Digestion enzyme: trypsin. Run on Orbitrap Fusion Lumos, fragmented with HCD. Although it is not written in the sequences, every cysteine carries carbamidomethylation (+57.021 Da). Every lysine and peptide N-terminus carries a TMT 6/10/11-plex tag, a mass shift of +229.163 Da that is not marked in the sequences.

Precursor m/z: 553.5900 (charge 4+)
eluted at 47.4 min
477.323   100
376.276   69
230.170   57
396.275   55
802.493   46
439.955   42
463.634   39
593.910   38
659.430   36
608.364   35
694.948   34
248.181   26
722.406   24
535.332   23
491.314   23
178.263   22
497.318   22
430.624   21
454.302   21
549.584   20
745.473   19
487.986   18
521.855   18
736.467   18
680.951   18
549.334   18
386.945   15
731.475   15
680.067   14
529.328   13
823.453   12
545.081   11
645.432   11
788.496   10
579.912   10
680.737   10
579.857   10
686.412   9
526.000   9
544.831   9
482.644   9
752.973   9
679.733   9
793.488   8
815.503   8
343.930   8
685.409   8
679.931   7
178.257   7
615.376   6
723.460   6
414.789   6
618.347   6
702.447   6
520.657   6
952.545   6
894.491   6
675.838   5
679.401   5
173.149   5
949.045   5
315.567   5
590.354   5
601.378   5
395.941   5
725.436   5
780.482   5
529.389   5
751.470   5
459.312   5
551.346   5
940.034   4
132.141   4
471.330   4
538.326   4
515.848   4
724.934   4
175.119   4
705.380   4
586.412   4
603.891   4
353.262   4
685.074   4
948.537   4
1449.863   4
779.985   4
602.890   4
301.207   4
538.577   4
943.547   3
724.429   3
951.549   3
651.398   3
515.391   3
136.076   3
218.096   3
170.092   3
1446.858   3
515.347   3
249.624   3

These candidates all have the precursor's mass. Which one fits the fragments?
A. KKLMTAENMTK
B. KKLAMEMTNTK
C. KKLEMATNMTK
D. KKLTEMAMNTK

Answer: C
Ion matches (b and y): 15 for A, 8 for B, 19 for C and 10 for D.

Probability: 0.99
Ions assigned: y1 at 376.276, y2 at 477.323, y3 at 608.364, y4 at 722.406, y5 at 823.453, y6 at 894.491, b2 3+ at 315.567, b3 2+ at 529.389, b3 3+ at 353.262, b4 2+ at 593.910, b4 3+ at 396.275, b5 2+ at 659.430, b5 3+ at 439.955, b6 2+ at 694.948, b6 3+ at 463.634, b7 2+ at 745.473, b7 3+ at 497.318, b8 2+ at 802.493, b8 3+ at 535.332, y2-H2O at 459.312, y3-H2O at 590.354, y4-NH3 at 705.380, b7-H2O 2+ at 736.467, b8-H2O 2+ at 793.488, precursor-NH3 4+ at 549.334, tag ion at 230.170, precursor-NH3 4+ 13C at 549.584